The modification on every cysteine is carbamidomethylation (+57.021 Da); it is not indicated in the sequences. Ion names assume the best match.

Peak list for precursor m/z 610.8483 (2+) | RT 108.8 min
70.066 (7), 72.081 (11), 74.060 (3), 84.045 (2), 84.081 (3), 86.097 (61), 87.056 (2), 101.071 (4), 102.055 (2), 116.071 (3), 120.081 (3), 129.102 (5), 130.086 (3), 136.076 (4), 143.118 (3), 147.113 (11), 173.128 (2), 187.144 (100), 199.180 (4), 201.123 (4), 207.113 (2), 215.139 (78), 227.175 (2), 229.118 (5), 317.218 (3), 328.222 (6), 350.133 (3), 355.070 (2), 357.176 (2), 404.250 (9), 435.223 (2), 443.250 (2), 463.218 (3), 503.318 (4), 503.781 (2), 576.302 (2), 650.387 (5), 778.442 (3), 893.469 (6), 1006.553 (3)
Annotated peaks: 72.081 -> imm V | 74.060 -> a1 | 84.045 -> imm Q-NH3 | 84.081 -> imm K-NH3 | 86.097 -> imm L/I | 101.071 -> imm Q | 120.081 -> imm F | 129.102 -> y1-H2O | 130.086 -> y1-NH3 | 147.113 -> y1 | 187.144 -> a2 | 199.180 -> int LI-CO | 201.123 -> int ID-CO | 215.139 -> b2 | 227.175 -> int LI | 229.118 -> int ID | 317.218 -> y3 | 328.222 -> b3 | 357.176 -> int IDQ | 404.250 -> y4 | 443.250 -> b4 | 503.318 -> y5 | 503.781 -> y9(2+) | 650.387 -> y6 | 778.442 -> y7 | 893.469 -> y8 | 1006.553 -> y9
Proposed peptides:
- TLIDQFVSGIK - confident
PTMs: none; Monoisotopic mass: 1219.6812 Da; Error: +0.7 ppm; Intensity explained: 91%; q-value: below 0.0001; From protein: 60S acidic ribosomal protein P0 (CNAG_03577, J9VVZ9); Position in protein: 208-218; Neutral mass: 1219.682 Da; Residues the ladder does not order: T1-L2, G9-I10

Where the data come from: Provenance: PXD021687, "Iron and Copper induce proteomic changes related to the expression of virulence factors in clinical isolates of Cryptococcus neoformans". The analysed material came from Cryptococcus neoformans VNI. Experimental condition: strain: clinical isolate 2807 (VNI); material: cytoplasmic protein extract of yeast cells; medium: minimal medium. Protease for the digest: trypsin. Instrument = Q Exactive HF.